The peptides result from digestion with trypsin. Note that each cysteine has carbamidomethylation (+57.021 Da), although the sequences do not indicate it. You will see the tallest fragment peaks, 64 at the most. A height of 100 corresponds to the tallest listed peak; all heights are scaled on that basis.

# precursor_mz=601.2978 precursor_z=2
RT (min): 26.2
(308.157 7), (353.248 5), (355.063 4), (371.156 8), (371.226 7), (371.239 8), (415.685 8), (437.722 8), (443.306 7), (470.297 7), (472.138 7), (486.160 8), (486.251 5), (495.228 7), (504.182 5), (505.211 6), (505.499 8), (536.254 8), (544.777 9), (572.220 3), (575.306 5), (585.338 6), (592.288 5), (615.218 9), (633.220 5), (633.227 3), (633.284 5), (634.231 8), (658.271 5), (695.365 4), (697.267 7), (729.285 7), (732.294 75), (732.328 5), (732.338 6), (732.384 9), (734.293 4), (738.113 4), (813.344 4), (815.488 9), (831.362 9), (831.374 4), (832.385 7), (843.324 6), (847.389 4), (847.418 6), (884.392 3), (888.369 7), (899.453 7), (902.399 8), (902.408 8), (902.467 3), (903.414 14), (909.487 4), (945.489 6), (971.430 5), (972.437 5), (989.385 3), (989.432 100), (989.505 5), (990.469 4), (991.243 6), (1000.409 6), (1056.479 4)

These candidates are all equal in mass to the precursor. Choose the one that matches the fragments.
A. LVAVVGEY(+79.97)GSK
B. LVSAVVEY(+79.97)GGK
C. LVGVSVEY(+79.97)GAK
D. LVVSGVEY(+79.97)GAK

Candidate B.

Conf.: 0.99
Peak labels:
504.182: y(4)
633.227: y(5)
732.294: y(6)
831.362: y(7)
902.399: y(8)
989.432: y(9)
371.226: b(4)
470.297: b(5)
615.218: y(5)-H2O
813.344: y(7)-H2O
884.392: y(8)-H2O
971.430: y(9)-H2O
592.288: precursor-H2O++
972.437: y(9)-H2O isotope